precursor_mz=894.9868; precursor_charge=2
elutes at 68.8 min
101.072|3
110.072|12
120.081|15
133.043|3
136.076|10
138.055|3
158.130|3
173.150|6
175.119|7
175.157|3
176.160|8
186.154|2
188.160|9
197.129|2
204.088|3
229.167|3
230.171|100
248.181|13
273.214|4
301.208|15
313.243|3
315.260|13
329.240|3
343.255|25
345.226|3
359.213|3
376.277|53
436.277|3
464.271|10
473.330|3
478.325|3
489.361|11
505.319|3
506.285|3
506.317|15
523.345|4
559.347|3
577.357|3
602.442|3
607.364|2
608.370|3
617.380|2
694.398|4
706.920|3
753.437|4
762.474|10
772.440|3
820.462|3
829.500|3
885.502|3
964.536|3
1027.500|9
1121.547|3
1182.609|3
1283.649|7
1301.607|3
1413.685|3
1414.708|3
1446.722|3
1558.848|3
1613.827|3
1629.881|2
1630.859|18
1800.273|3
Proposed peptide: (+229.16)-LYTSMSDC(+57.02)LIK(+229.16)
P(correct): 99%
Close rivals: -
PTMs: a TMT 6/10/11-plex tag on the N-terminus, carbamidomethylation on C8 and a TMT 6/10/11-plex tag on K11
Chemical formula: C73[13C]8H135N15[15N]2O23S2
Monoisotopic mass: 1787.9567 Da
Mass error: +1.3 ppm
Matched intensity: 56%
Backbone bonds with an ion: 9 of 10
Precursor neutral mass: 1787.959 Da
Residues the ladder does not order: S6-D7
Fragment annotation: 376.277 y1 +K(+229.16) | 489.361 y2 +I | 602.442 y3 +L | 762.474 y4 +C(+57.02) | 964.536 y6 +SD | 1182.609 y8 +SM | 1283.649 y9 +T | 1446.722 y10 +Y | 343.255 b1 +(+229.16)-L | 506.317 b2 +Y | 607.364 b3 +T | 694.398 b4 +S | 1027.500 b7 +MSD | 1413.685 b10 +C(+57.02)LI | 315.260 a1 | 478.325 a2 | 133.043 C(cam) immonium | 136.076 Y immonium | 230.171 tag ion

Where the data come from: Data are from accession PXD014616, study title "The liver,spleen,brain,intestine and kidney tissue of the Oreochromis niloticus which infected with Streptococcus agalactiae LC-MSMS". The sample was sourced from Oreochromis niloticus niloticus. Tissue lysis in urea/SDS, reduction, alkylation, trypsin digestion, TMT labelling, pooling, high-pH reversed-phase fractionation, then nanoLC C18 with Q Exactive MS/MS (m/z 350-1300). Sample details: fraction: 5. enzyme=trypsin. Mass spectrometer: Q Exactive. Fragmentation method: HCD.